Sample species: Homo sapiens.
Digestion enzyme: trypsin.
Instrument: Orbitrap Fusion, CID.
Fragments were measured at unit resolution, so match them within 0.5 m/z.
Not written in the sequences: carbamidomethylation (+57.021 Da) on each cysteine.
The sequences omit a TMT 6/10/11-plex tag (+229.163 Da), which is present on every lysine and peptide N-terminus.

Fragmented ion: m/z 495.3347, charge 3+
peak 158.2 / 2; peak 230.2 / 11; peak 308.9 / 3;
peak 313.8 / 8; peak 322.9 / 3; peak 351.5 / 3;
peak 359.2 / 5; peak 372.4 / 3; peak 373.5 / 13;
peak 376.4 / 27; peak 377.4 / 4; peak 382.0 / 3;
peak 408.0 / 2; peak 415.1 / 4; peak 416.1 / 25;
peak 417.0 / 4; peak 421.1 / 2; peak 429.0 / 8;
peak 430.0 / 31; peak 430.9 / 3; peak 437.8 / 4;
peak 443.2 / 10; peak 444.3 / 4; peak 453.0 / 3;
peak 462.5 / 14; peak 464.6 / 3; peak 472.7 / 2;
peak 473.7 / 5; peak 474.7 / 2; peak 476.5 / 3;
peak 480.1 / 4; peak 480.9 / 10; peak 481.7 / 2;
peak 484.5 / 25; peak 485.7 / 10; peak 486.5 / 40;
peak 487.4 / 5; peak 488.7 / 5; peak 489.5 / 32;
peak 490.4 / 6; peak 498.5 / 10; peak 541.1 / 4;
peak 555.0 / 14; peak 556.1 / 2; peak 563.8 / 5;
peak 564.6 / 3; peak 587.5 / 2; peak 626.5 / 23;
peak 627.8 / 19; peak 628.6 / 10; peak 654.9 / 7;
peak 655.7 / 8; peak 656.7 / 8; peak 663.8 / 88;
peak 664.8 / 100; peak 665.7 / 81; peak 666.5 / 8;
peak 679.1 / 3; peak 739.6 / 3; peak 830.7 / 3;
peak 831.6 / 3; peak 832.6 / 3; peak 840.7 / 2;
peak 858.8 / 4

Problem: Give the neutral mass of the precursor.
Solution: Neutral mass: 1482.982 Da; formula: (m/z − 1.00728) × 3.

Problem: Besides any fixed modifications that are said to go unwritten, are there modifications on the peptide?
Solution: The answer is no.

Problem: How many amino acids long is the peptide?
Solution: Number of residues: 7.

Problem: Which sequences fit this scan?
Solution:
1) GKTLHIK (95%)

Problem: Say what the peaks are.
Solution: 313.8 (y(3)²⁺ or b(2)-H2O²⁺) | 373.5 (b(3)²⁺) | 376.4 (y(1)) | 377.4 (y(1) iso1) | 430.0 (b(4)²⁺) | 489.5 (y(2)) | 490.4 (y(2) iso1) | 498.5 (b(5)²⁺) | 555.0 (b(6)²⁺) | 626.5 (y(3)) | 739.6 (y(4)) | 858.8 (b(4))

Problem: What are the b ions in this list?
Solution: b3, b4, b5 and b6.

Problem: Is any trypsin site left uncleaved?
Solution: Uncut after K2; total 1.

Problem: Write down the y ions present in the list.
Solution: y1, y2, y3 and y4.